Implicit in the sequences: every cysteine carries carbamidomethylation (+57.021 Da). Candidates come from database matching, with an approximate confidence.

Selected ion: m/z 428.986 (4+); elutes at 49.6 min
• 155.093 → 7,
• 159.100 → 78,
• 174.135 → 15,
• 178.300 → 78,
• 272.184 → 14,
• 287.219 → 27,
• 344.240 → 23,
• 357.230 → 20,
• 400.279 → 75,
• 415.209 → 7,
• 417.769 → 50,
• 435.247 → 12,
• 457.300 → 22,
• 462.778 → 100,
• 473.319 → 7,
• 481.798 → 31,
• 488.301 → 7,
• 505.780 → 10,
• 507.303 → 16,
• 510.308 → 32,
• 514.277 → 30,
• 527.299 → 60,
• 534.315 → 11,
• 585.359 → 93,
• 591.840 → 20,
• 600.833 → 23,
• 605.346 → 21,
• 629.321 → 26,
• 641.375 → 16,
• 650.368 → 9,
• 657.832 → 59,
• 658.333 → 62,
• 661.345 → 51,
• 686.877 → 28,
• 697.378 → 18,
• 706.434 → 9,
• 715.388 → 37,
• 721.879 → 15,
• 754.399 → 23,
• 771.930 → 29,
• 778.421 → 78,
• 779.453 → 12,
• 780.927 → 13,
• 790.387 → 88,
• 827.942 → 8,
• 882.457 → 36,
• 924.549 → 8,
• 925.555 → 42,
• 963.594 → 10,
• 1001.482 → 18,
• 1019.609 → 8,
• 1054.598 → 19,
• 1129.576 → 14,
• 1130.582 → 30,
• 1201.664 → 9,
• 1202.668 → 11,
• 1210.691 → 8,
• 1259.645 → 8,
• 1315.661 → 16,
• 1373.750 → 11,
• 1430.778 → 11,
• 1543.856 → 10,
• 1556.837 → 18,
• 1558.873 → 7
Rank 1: HYPVFENPKQGKLR - 99%
Chemical formula: C79H121N23O20
Calculated monoisotopic mass: 1711.9158 Da
Intensity explained: 59%
Bonds covered: 11 of 13
Source protein: Double-stranded RNA-specific adenosine deaminase (ADAR, P55265)
Residues: 988-1001
Neutral mass: 1711.915 Da
Annotation: c1 (155.093), z1 (159.100), z2 (272.184), z6++ (357.230), z3 (400.279), c3 (415.209), z4 (457.300), z8++ (462.778), y4 (473.319), c4 (514.277), z9++ (527.299), z5 (585.359), z10++ (600.833), c10++ (629.321), z11++ (650.368), c11++ (657.832), c11++ 13C (658.333), c5 (661.345), c12++ (721.879), c13++ (778.421), c6 (790.387), z8 (924.549), z8+H (925.555), c8 (1001.482), z9+H (1054.598), c9 (1129.576), z10+H (1201.664), z10+H 13C (1202.668)

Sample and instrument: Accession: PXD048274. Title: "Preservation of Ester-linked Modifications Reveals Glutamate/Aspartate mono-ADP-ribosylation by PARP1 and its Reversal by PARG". Sample species: Homo sapiens. Conditions of this sample: strain: U2OS; material: cells; genotype: HPF1 knockout; treatment: hydrogen peroxide; dose: 2 mM; time: 10 min; extract: whole cell lysate, mono-ADP-ribose peptide enrichment. The proteins had been digested by trypsin. The fragmentation method was ETD, and the measurements were made on Orbitrap Fusion Lumos.